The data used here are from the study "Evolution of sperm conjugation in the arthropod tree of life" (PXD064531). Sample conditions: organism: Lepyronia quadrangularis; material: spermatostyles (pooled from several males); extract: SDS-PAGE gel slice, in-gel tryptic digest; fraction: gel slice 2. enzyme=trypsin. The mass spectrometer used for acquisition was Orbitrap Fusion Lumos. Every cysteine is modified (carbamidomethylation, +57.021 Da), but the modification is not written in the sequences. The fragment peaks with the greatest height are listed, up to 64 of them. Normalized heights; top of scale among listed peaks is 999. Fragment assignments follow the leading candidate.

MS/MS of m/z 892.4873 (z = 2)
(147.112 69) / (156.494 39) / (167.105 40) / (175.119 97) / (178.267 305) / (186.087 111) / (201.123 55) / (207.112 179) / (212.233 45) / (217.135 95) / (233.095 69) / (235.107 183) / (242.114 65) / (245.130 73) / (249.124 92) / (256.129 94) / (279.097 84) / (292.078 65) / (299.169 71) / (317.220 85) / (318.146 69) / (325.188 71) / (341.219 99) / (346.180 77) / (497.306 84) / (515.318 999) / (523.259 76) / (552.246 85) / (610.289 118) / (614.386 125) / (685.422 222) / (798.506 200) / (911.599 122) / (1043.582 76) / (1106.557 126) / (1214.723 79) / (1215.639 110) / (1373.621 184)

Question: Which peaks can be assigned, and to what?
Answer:
mz,ion
147.112,y1+
207.112,a2+
217.135,internal-MI-CO
233.095,internal-TM
235.107,b2+
245.130,internal-MI
249.124,internal-FT
256.129,internal-PTG
317.220,y3+
346.180,internal-TMI
497.306,y5-H2O+
515.318,y5+
552.246,b5-H2O+
614.386,y6+
685.422,y7+
798.506,y8+
911.599,y9+
1214.723,y12+

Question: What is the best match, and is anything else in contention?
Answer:
#1 AYFTSATMIIAVPTGIK (99%)

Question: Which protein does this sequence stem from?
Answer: Cytochrome c oxidase subunit 1 (cox1, Q6IT35, Philaenus spumarius), residues 301 to 317; the same sequence is also encoded elsewhere (other genes: 5).

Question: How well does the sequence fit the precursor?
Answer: The deviation from the calculated m/z of 892.4868 is +0.6 ppm.